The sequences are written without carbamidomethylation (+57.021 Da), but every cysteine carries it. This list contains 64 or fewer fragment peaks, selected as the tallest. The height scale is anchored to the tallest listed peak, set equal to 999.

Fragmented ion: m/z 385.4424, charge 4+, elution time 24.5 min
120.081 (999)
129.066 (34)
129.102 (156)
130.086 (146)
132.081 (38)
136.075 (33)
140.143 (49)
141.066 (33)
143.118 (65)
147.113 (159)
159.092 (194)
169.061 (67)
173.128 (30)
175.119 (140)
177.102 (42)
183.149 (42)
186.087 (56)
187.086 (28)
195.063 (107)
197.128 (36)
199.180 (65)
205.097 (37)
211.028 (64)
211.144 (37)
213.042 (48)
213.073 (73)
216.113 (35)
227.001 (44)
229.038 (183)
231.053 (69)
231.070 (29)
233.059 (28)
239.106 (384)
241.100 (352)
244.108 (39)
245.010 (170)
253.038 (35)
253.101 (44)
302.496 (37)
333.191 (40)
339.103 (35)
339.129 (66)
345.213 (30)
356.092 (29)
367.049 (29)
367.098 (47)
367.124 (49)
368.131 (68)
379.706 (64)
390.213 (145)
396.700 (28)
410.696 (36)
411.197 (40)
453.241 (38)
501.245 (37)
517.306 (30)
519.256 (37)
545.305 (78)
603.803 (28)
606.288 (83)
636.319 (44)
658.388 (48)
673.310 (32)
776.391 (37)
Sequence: FGQGVHHGLSEGWK - 0.99
Molecular formula: C70H99N21O19; Theoretical neutral mass: 1537.7426 Da; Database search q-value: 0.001; From protein: Suprabasin (SBSN, Q6UWP8); Protein's organism: Homo sapiens; Neutral mass: 1537.740 Da
Assignments:
120.081	imm F
129.102	y1-18
130.086	y1-17
147.113	y1
159.092	imm W
177.102	a2
187.086	b2-18
205.097	b2
333.191	y2
390.213	y3
410.696	b8^2
501.245	y4-18
519.256	y4
603.803	y11^2
606.288	y5
776.391	y7

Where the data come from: Sample origin: Homo sapiens. Recorded for this sample: strain: SMS-CTR; material: rhabdomyosarcoma cell line; genotype: HRAS Q61K mutant; extract: multiplexed kinase inhibitor bead enrichment. enzyme=trypsin. Run on Q Exactive HF, fragmented with HCD.